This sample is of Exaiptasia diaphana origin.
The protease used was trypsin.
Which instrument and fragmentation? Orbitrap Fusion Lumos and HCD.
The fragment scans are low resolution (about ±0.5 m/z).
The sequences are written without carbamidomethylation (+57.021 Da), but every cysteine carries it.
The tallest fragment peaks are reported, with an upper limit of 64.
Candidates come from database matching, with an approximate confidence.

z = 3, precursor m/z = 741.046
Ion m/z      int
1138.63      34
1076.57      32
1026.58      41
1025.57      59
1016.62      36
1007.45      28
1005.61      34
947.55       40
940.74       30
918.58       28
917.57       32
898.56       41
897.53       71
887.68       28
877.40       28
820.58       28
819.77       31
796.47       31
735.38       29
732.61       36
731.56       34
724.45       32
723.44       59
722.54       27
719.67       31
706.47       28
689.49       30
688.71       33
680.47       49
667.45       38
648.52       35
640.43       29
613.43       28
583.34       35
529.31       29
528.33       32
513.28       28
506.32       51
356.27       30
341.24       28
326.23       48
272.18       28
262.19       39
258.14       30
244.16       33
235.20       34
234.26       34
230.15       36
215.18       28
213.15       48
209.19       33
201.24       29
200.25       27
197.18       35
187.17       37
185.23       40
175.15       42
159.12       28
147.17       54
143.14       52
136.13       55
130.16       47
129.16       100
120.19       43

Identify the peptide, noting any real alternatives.
AHFNLPSVEAEETEGRPPIK
Conf.: near certain

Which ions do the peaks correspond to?
120.19 = immonium F, 129.16 = y1-H2O, 147.17 = y1, 209.19 = b2, 356.27 = b3, 583.34 = b5, 667.45 = y6, 680.47 = b6, 735.38 = prec-H2O^3+, 796.47 = y7, 819.77 = y15^2+, 897.53 = y8, 898.56 = y8 isotope, 1007.45 = y18^2+, 1026.58 = y9